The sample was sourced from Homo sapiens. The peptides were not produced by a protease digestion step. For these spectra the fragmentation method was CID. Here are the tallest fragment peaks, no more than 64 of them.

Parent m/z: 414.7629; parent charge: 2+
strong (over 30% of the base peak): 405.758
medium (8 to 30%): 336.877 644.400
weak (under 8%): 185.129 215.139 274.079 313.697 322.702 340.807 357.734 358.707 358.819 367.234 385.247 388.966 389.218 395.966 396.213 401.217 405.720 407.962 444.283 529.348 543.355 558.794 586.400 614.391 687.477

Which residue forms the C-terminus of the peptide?
Valine (V)

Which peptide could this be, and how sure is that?
LATVTKPV, 95%

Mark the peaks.
b2 185.129
y2 215.139
y6-H2O++ 313.697
y6++ 322.702
b4-H2O 367.234
b4 385.247
parent-H2O++ 405.758
y4 444.283
y5 543.355
b6 614.391
y6 644.400

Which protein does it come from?
Large ribosomal subunit protein eL6 (RPL6, Q02878), residues 89 to 96.

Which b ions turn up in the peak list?
b2, b4 and b6.

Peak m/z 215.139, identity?
Ion y2 is the peak at m/z 215.139: the last 2 residues (PV), charge 1+.